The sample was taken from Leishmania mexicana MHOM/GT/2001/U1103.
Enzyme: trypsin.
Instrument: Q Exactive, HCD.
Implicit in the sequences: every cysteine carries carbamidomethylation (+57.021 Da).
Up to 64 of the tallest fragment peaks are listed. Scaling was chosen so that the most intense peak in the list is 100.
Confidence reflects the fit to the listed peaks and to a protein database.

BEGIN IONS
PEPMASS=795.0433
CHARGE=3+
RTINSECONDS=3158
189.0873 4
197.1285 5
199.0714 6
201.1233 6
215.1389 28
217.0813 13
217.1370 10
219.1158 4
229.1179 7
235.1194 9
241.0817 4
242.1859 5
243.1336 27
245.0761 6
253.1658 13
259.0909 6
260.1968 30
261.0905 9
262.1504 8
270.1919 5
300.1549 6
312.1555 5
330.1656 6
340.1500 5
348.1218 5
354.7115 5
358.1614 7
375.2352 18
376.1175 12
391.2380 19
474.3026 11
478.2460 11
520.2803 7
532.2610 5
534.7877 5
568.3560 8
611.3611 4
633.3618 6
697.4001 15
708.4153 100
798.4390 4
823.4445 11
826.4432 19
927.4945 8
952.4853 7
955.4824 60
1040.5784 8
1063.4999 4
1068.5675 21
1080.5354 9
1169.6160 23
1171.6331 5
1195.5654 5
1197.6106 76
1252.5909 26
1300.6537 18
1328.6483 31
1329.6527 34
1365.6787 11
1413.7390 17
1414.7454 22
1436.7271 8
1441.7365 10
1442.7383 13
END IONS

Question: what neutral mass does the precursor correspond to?
In daltons, 2382.108, from (m/z − 1.00728) × 3.

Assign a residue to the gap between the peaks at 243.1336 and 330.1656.
The two peaks differ by 87.0320; this matches serine (S), residue mass 87.0320.

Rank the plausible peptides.
LESEMEDLALGDQEDPHVLSR
Assignment confidence: 0.99

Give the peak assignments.
mz,ion
708.4153,y6
215.1389,a2
243.1336,b2
1252.5909,y11
375.2352,y3
376.1175,internal MED
823.4445,y7
474.3026,y4
1365.6787,y12
1080.5354,y9
262.1504,y2
952.4853,y8
358.1614,internal EDL
330.1656,b3
300.1549,internal DLA
312.1555,b3-H2O
348.1218,internal SEM
1195.5654,y10
340.1500,internal EDL-H2O
532.2610,y9-NH3++
354.7115,y6++
611.3611,y5
Probable co-eluting peptide: LRAQVEEELEMLK/2 at m/z 794.42, with y2 260.1968, b2 270.1919, y3 391.2380, y4 520.2803, b5 568.3560, y5 633.3618, b6 697.4001, b7 826.4432, b8 955.4824, b9 1068.5675, b10 1197.6106, b11 1328.6483, b12 1441.7365